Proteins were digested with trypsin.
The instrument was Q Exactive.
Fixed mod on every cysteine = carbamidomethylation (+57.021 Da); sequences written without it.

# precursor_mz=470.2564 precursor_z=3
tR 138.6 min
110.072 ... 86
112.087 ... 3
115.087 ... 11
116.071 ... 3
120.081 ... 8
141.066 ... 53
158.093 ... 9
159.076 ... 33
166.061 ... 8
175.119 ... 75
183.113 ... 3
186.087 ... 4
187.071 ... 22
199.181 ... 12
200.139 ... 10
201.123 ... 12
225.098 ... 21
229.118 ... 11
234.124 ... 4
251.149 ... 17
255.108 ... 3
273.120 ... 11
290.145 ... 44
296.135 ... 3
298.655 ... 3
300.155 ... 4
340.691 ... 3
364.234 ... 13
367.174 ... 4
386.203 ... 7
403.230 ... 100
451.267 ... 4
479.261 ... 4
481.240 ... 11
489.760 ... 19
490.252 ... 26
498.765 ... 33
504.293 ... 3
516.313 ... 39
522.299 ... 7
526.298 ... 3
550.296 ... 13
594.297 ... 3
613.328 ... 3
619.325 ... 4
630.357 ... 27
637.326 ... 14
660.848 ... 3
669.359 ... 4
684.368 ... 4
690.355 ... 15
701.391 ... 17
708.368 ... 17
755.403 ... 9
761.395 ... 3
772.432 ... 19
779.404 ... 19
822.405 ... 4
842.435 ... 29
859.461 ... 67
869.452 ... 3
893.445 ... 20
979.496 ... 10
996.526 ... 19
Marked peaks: nothing assigned
Best candidate: none found
Precursor neutral mass: 1407.747 Da